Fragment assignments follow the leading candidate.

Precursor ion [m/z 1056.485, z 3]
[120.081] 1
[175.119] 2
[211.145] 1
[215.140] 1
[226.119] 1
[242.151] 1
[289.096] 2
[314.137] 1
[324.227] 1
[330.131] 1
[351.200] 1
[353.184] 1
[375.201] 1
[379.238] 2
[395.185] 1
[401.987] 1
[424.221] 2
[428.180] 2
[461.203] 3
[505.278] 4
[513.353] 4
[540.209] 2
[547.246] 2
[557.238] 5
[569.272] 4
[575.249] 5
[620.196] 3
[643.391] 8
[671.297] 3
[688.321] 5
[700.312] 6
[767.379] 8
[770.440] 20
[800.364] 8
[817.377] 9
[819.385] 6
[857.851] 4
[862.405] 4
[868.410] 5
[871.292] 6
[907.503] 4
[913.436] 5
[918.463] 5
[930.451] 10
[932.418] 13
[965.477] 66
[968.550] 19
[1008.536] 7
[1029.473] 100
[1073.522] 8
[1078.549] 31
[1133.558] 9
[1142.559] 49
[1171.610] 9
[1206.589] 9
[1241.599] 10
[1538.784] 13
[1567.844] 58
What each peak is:
y(3)+ +GFK	351.200
y(5)+ +AM[+15.9949]	569.272
y(8)+ +TFD	932.418
y(9)+ +P	1029.473
y(10)+ +L	1142.559
y(11)+ +V	1241.599
b(7)+	817.377
b(8)+ +I	930.451
b(10)+ +FE	1206.589
y(5)-CH4SO+	505.278
y(9)-CH4SO+	965.477
y(10)-CH4SO+	1078.549
b(8)-NH3+	913.436
a(2)+	215.140
PDT internal	314.137
NFI internal	375.201
PDTN internal	428.180
PTFD internal	461.203
PDTNF internal	575.249
immonium F	120.081
Candidates:
1. LEPDTNFIFETSEDC[+57.0215]QVLPTFDAM[+15.9949]GFK	0.90
Formula: C141H207N31O48S2 | Matched intensity: 57% | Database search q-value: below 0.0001 | From protein: RNA helicase (BN1205_077710, B9PLI2) | Taxon: Toxoplasma gondii | Order not fixed by the main ion series: L1-F7, F9-E10, T11-Q16, T20-D22, A23-M24, G25-K27

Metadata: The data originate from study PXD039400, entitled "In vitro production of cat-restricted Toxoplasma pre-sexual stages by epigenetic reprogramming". Species listed for the study: Homo sapiens and Toxoplasma gondii RH. Enzyme: trypsin. Data were collected on Q Exactive HF.